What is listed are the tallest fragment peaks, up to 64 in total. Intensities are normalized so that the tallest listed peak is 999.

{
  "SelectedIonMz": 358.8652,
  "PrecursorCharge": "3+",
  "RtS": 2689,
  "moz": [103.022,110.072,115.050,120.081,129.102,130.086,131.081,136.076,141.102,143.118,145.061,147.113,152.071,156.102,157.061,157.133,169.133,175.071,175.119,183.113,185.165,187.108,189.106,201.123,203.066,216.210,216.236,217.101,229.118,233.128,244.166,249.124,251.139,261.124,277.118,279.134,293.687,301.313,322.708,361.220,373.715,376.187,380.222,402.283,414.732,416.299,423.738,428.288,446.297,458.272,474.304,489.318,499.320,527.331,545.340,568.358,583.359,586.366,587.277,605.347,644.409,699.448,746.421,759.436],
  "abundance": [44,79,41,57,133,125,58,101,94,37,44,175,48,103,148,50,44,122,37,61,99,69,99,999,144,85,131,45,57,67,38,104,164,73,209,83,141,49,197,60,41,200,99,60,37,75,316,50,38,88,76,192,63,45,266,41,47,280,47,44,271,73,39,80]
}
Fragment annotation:
147.11 y(1)
416.30 y(3)
545.34 y(4)
644.41 y(5)
322.71 y(5)++
759.44 y(6)
380.22 y(6)++
423.74 y(7)++
229.12 b(2)
129.10 y(1)-H2O
130.09 y(1)-NH3
527.33 y(4)-H2O
414.73 y(7)-H2O++
201.12 a(2)
Peptide call: DISDVERLK (confident, 99%)
Modifications: none
Mass error: +1.9 ppm
Share of listed intensity explained: 41%
Source protein: Inorganic pyrophosphatase (Ppa1, Q9D819)
Residues: 171-179
Protein's organism: Mus musculus
Residues whose order the peaks leave open: D1-I2, R7-L8

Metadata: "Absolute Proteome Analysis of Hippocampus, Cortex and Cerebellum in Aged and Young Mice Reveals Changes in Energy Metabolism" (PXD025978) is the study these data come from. Organism(s): Mus musculus. Conditions of this sample: strain: C57BL/10J; extract: SDS lysate, MED FASP LysC and trypsin digest. Protein cleavage by trypsin. Spectra were recorded on Q Exactive HF using HCD fragmentation.